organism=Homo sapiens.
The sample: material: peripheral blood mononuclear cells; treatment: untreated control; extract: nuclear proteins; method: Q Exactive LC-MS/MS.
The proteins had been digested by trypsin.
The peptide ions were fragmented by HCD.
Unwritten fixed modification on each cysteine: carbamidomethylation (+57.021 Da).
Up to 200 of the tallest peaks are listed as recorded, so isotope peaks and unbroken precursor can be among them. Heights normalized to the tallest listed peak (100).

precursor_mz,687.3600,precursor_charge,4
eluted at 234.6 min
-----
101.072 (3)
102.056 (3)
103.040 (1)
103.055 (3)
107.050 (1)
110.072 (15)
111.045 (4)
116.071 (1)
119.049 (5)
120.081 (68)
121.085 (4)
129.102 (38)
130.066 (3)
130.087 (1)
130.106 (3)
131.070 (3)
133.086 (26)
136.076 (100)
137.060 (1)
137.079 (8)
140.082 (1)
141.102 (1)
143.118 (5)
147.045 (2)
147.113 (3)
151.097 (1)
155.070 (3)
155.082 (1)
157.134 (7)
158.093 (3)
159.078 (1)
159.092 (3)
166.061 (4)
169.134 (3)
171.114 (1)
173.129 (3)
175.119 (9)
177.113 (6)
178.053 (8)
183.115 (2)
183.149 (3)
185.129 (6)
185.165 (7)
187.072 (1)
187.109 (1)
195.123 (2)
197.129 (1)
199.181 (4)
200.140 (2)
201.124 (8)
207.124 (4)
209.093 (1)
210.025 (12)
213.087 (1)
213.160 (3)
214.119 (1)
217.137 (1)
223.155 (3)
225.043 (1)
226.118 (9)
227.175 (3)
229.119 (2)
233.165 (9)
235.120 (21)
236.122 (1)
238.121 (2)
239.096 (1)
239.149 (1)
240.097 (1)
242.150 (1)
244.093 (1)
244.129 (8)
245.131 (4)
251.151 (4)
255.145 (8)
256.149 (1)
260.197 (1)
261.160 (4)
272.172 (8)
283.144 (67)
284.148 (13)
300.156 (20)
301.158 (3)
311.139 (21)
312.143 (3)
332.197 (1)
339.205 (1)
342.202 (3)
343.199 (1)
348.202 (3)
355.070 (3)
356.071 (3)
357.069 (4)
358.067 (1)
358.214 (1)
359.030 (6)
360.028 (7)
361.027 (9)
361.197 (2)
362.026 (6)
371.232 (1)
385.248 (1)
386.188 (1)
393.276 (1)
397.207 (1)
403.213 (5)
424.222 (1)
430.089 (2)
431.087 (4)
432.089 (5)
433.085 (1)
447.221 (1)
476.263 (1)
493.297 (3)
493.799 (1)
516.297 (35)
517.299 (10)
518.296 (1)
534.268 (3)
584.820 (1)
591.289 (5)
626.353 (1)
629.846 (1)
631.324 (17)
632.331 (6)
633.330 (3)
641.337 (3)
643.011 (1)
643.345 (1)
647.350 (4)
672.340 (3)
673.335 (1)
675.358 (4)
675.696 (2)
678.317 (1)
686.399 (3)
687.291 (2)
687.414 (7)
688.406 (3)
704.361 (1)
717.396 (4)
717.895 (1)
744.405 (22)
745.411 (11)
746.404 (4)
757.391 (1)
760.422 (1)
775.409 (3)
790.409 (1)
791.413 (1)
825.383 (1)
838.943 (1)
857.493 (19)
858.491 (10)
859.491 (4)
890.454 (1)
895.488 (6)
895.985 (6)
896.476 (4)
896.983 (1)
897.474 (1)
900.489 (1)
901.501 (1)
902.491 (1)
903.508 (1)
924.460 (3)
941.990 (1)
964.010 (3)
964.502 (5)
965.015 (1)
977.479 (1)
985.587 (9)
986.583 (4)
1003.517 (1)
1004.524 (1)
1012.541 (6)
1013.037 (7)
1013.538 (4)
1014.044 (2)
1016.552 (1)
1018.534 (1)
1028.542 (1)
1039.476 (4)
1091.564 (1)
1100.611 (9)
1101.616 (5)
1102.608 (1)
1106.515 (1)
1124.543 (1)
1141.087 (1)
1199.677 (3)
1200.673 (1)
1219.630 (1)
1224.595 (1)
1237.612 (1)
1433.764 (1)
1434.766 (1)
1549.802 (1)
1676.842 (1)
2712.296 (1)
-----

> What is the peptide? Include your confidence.
YFIADLPHLQDSFVDKLLDLMPR
Reliability: very high, 99%
Next best: none found

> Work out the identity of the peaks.
  136.076 Y immonium
  120.081 F immonium
  283.144 a2
  516.297 y4
  744.405 y6
  311.139 b2
  235.120 int PH
  300.156 int IAD
  857.493 y7
  631.324 y5
  110.072 H immonium
  284.148 a2 13C
  745.411 y6 13C
  858.491 y7 13C
  517.299 y4 13C
  233.165 int FI-28
  1100.611 y9
  175.119 y1
  985.587 y8
  137.079 Y immonium 13C
  255.145 y2-17
  201.124 int DL-28
  272.172 y2
  244.129 int DK
  1013.037 y17^2 13C
  157.134 int IA-28
  632.331 y5 13C
  185.129 int IA
  895.985 y15^2 13C
  1012.541 y17^2
  895.488 y15^2
  591.289 int PHLQD
  1101.616 y9 13C
  403.213 y3
  121.085 F immonium 13C
  207.124 int PH-28
  1013.538 y17^2 13C2
  859.491 y7 13C2
  986.583 y8 13C
  199.181 int LL-28
  675.358 y17^3
  717.396 y12^2
  245.131 int LM
  261.160 int FI
  251.151 int HL
  1199.677 y10
  312.143 b2 13C
  227.175 int LL
  348.202 int LPH
  158.093 y1-17
  493.297 y8^2
  633.330 y5 13C2
  342.202 int LLD
  223.155 int HL-28
  964.010 y16^2
  101.072 Q immonium
  301.158 int IAD 13C
  675.696 y17^3 13C
  1014.044 y17^2 13C3
  229.119 int DL
  217.137 int LM-28
  1200.673 y10 13C
  493.799 y8^2 13C
  838.943 y14^2
  643.345 y16^3 13C
  244.093 int QD
  236.122 int PH 13C
  386.188 y3-17
  242.150 int LQ
  643.011 y16^3
  343.199 int VDK
  678.317 int PHLQDS
  187.072 int AD
  256.149 y2-17 13C
  717.895 y12^2 13C
  159.078 int AD-28
  424.222 b3
  332.197 int FIA
  397.207 int ADLP
  476.263 int PHLQ

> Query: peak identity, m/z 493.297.
m/z 493.297 represents y8^2, namely the last 8 residues (KLLDLMPR), charge 2+.

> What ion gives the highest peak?
m/z 136.076 is labelled Y immonium, which refers to the immonium ion of tyrosine.

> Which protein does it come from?
Integrator complex subunit 4 (INTS4, Q96HW7), residues 764 to 786.

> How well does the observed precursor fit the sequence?
The m/z calculates to 687.3623, so the error is -3.3 ppm.